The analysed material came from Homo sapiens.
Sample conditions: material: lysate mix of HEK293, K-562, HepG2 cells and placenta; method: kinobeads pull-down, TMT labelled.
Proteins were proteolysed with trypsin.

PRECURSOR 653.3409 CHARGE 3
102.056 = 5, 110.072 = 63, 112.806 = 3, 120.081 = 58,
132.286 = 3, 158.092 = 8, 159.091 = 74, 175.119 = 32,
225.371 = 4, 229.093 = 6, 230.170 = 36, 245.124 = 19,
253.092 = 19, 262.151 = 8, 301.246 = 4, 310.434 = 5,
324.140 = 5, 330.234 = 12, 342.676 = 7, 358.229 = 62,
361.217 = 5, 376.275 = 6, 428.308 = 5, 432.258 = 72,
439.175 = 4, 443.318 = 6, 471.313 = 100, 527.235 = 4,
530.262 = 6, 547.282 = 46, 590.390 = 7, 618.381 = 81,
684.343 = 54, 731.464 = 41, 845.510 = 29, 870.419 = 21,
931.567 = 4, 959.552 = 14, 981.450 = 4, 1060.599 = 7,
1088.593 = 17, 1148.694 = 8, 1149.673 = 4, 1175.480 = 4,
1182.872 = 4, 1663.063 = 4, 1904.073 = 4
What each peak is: 175.119 = y1 | 262.151 = y2 | 361.217 = y3 | 432.258 = y4 | 547.282 = y5 | 684.343 = y6 | 342.676 = y6++ | 870.419 = y7 | 358.229 = b1 | 471.313 = b2 | 618.381 = b3 | 731.464 = b4 | 845.510 = b5 | 959.552 = b6 | 1088.593 = b7 | 158.092 = y1-NH3 | 245.124 = y2-NH3 | 530.262 = y5-NH3 | 981.450 = y8-H2O | 330.234 = a1 | 443.318 = a2 | 590.390 = a3 | 1060.599 = a7 | 229.093 = internal NN | 253.092 = internal HD | 439.175 = internal WHD | 102.056 = imm(E) | 110.072 = imm(H) | 120.081 = imm(F) | 159.091 = imm(W) | 230.170 = whole tag
Best match: [TMT6plex]-QIFINNEWHDAVSR (prob. 0.99)
PTMs: a TMT 6/10/11-plex tag on the N-terminus
Molecular formula: C85[13C]4H133N24[15N]O25
Calculated monoisotopic mass: 1957.0009 Da
Explained intensity: 93%
Cleavages seen: 13 of 13
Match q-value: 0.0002
Taxon: Homo sapiens
Observed mass: 1957.001 Da